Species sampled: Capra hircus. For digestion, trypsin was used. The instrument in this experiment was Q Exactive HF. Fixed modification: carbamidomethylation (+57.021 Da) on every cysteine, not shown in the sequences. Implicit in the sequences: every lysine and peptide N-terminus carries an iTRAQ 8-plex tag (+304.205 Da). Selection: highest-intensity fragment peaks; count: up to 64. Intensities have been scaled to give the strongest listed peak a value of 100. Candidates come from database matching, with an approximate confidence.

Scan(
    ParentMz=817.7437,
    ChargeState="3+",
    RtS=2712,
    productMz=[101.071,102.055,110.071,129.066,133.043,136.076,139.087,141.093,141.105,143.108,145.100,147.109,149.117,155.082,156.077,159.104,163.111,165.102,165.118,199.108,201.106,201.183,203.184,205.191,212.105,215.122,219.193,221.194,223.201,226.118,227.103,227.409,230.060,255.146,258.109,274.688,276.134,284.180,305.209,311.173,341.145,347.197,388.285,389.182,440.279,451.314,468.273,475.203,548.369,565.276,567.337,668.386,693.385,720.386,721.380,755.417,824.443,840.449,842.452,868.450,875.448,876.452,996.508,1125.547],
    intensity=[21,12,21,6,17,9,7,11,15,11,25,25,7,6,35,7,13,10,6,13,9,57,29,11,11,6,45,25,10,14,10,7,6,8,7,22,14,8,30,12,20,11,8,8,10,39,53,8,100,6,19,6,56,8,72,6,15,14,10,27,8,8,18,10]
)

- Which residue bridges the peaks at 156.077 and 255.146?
  A difference of 99.069 is observed; it matches valine (V), residue mass 99.068.

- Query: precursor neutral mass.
  It comes to 2450.209 Da, via (m/z − 1.00728) × 3.

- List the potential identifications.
  YVTSSPAPEPQDPNVYFVH
Confidence: 0.99
Other contenders: none close

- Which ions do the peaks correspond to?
  468.27 → b_1
156.08 → y_1
305.21 → intact tag
110.07 → immonium H
101.07 → immonium Q
567.34 → b_2
824.44 → b_5-H2O
102.06 → immonium E
440.28 → a_1
842.45 → b_5
136.08 → immonium Y
876.45 → y_7 M+1
255.15 → y_2
875.45 → y_7
668.39 → b_3
565.28 → y_4
755.42 → b_4

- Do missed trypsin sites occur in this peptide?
  The peptide contains none.